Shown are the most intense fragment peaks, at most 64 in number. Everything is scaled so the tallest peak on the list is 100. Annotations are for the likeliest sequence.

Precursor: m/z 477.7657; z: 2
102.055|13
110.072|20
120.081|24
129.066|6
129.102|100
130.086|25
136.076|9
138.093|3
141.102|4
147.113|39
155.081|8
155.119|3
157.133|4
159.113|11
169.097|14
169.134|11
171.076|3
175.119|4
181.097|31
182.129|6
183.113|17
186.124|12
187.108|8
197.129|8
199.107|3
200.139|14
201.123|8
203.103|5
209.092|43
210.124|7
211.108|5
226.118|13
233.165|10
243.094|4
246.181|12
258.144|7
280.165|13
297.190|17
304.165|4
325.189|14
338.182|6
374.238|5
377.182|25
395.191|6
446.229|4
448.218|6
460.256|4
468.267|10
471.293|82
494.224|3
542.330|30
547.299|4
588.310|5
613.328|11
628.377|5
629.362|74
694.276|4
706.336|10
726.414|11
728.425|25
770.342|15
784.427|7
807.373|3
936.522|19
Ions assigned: a1 102.055 | y1-H2O 129.102 | y1-NH3 130.086 | y1 147.113 | a2 199.107 | b2-H2O 209.092 | int(APG) 226.118 | y2 246.181 | int(VSA) 258.144 | int(PGAV) 325.189 | y4 374.238 | b4-H2O 395.191 | y5 471.293 | y6 542.330 | y7 629.362 | y8 728.425
Top candidate: EPVSAPGAVK 0.99
Chemical formula: C42H71N11O14 | Error: -1.4 ppm | Explained intensity: 52% | Protein's organism: Danio rerio | Neutral mass: 953.517 Da

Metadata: This one is from Danio rerio. Conditions of this sample: material: larval heads. Proteins were subjected to digestion with trypsin. Instrument = Q Exactive. Fragment peaks have been charge-reduced to 1+ wherever their charge could be determined.